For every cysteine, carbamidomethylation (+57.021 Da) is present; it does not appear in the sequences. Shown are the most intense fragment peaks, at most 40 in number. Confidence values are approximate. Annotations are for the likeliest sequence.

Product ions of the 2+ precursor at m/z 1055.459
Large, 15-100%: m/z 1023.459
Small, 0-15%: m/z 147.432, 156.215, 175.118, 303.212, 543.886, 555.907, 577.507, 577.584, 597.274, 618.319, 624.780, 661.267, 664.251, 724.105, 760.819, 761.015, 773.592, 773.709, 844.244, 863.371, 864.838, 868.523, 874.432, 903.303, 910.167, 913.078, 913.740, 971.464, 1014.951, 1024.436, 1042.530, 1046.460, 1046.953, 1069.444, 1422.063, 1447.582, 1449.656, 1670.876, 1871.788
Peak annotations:
mz,ion
175.118,y1
303.212,y2
597.274,b5-CH4SO
618.319,y5
661.267,b5
1023.459,parent-CH4SO++
1046.460,parent-H2O++
1046.953,parent-NH3++
1449.656,y13
1871.788,b17-CH4SO
Top candidate: RM[Oxidation]QNDSAENETAEGEEKR
Confidence: low
Observed mass: 2108.903 Da

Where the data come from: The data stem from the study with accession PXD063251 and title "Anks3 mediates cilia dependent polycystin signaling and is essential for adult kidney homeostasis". Sample from Mus musculus. Recorded for this sample: strain: Pkd1 flox/flox; Pax8rtTA; TetOCre; material: primary kidney cell culture; extract: anti-Anks3 immunoprecipitate, 75 kDa gel band. The digesting enzyme was trypsin. The spectra were recorded on Q Exactive Plus.